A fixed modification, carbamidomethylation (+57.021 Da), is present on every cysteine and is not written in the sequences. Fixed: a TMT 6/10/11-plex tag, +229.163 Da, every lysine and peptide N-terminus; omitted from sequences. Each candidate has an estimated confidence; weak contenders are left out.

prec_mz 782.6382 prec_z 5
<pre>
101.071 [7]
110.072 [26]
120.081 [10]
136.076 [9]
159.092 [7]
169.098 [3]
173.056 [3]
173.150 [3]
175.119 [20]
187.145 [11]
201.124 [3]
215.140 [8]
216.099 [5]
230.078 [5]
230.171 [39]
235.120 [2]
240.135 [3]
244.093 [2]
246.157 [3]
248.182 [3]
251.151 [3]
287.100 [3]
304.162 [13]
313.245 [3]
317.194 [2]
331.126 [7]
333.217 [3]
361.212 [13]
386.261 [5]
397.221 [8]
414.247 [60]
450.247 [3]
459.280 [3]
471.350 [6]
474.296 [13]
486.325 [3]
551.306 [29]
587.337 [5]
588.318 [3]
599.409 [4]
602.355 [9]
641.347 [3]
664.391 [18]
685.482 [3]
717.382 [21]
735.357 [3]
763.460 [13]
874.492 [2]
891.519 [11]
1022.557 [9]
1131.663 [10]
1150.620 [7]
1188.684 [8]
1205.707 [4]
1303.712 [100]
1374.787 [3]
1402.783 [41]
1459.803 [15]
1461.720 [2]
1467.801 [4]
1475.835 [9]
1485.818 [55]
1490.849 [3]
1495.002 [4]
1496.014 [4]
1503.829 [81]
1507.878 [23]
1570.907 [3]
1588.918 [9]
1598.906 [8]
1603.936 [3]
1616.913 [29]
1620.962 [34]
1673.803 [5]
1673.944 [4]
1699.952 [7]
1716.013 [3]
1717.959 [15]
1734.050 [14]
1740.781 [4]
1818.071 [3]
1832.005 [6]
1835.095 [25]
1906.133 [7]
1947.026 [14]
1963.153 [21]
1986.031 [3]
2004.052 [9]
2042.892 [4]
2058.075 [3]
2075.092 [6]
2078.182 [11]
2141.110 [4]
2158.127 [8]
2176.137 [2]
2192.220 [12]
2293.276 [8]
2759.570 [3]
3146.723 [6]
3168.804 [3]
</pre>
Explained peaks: 175.119 = y1 | 246.157 = y2 | 317.194 = y3 | 414.247 = y4 | 551.306 = y5 | 664.391 = y6 | 763.460 = y7 | 891.519 = y8 | 1022.557 = y9 | 1150.620 = y10 | 1507.878 = y11 | 1620.962 = y12 | 1734.050 = y13 | 1835.095 = y14 | 1906.133 = y15 | 1963.153 = y16 | 2078.182 = y17 | 2192.220 = y18 | 2293.276 = y19 | 361.212 = b1 | 474.296 = b2 | 602.355 = b3 | 717.382 = b4 | 1131.663 = b6 | 1188.684 = b7 | 1303.712 = b8 | 1402.783 = b9 | 1503.829 = b10 | 1616.913 = b11 | 1717.959 = b12 | 1832.005 = b13 | 1947.026 = b14 | 2004.052 = b15 | 2075.092 = b16 | 2176.137 = b17 | 2759.570 = b20 | 3146.723 = b23 | 397.221 = y4-NH3 | 874.492 = y8-NH3 | 1490.849 = y11-NH3 | 1603.936 = y12-NH3 | 1818.071 = y14-NH3 | 1485.818 = b10-H2O | 1598.906 = b11-H2O | 1699.952 = b12-H2O | 1986.031 = b15-H2O | 2058.075 = b16-NH3 | 2158.127 = b17-H2O | 333.217 = a1 | 1374.787 = a9 | 1475.835 = a10 | 1588.918 = a11 | 169.098 = int PA | 173.056 = int DG | 187.145 = int TI-CO | 201.124 = int VT | 215.140 = int TI | 216.099 = int TN | 230.078 = int ND | 235.120 = int HP | 240.135 = int PAA | 244.093 = int QD | 251.151 = int LH | 287.100 = int NDG | 331.126 = int TND | 471.350 = int LK | 486.325 = int KQ | 587.337 = int DGKG | 599.409 = int LKQ | 685.482 = int TILK | 101.071 = Imm-Q | 110.072 = Imm-H | 230.171 = whole tag
Top candidate: MIQDGKGDVTITNDGATILKQMQVLHPAAR [very high]
Modifications: only the fixed ones
Theoretical neutral mass: 3908.1584 Da
Precursor error: -1.0 ppm
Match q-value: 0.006
Protein match: T-complex protein 1 subunit delta (CCT4, P50991)
Residues: 60-89
Neutral mass: 3908.155 Da
Order taken from the database: G5-K6

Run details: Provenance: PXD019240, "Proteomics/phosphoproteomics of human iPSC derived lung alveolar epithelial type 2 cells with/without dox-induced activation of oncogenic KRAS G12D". Biological source: Homo sapiens. Recorded for this sample: strain: iPSC line with NKX2-1 GFP and SFTPC tdTomato reporters; material: iPSC-derived alveolar epithelial type 2 cells; genotype: doxycycline-inducible KRAS G12D in AAVS1; extract: whole proteome; tmt mix: doxycycline vs vehicle. Proteolysis: trypsin. Mass spectrometer used: Q Exactive HF-X. Fragment m/z values are singly charged equivalents where a charge could be assigned, and as recorded otherwise.